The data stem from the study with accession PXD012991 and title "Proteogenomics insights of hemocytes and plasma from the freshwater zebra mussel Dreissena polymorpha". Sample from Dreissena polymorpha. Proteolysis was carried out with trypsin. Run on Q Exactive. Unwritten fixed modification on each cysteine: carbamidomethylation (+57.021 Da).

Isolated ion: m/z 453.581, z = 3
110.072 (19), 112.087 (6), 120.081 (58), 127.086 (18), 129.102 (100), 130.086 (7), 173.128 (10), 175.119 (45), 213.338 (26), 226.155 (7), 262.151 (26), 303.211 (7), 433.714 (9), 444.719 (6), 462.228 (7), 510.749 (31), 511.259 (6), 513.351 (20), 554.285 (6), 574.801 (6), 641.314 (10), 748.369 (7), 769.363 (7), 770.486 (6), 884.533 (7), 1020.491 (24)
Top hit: IPKPGPQSGQGHR
Match confidence: 0.99
Molecular formula: C58H95N21O17
Theoretical neutral mass: 1357.7215 Da
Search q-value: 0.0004
Protein match: NADH dehydrogenase [ubiquinone] flavoprotein 2, mitochondrial (DPMN_173820, A0A9D4E4V0)
Protein's organism: Dreissena polymorpha
Marked peaks: 110.072 -> H immonium, 112.087 -> R-NH3 immonium, 175.119 -> y1, 433.714 -> y8^2, 462.228 -> y9^2, 510.749 -> y10^2, 554.285 -> y5, 574.801 -> y11^2, 641.314 -> y6, 769.363 -> y7, 1020.491 -> y10